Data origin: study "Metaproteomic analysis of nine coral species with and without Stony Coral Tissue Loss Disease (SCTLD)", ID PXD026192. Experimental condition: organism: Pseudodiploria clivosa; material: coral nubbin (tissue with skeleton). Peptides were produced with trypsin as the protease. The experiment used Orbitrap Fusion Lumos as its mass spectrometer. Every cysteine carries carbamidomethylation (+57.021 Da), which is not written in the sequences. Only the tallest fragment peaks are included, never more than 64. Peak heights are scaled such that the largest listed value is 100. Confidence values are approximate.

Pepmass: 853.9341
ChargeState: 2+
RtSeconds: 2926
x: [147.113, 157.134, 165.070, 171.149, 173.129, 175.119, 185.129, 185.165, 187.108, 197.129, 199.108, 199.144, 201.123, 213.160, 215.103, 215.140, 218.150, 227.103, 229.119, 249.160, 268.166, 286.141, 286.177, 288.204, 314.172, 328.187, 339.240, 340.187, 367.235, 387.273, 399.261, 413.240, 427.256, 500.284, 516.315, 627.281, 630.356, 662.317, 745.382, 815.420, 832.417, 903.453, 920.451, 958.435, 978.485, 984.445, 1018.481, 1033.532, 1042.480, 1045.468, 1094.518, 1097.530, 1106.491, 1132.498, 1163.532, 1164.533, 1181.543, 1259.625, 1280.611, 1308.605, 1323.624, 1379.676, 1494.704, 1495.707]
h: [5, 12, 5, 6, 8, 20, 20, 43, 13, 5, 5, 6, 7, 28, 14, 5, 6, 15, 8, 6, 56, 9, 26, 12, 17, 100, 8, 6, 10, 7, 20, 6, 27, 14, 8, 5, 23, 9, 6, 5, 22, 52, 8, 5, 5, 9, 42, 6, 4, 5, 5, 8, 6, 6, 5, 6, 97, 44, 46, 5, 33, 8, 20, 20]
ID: VLDVVYN(+0.98)ASN(+0.98)NELVR, probability 0.95
Formula: C74H119N19O27 | Intensity explained: 62% | Cleavages seen: 12 of 14 | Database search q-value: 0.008 | Order taken from the database: V1-L2, L13-V14
Assignments: 171.15 is int VV-CO, 175.12 is y1, 185.17 is a2, 187.11 is int DV-CO, 199.14 is int VV, 201.12 is int LD-CO, 213.16 is b2, 215.10 is int DV, 229.12 is int LD, 314.17 is int DVV, 328.19 is b3, 387.27 is y3, 399.26 is a4, 427.26 is b4, 516.32 is y4, 630.36 is y5, 745.38 is y6, 832.42 is y7, 903.45 is y8, 1018.48 is y9, 1163.53 is y10-H2O, 1164.53 is y10-H2O 13C, 1181.54 is y10, 1280.61 is y11, 1379.68 is y12, 1494.70 is y13, 1495.71 is y13 13C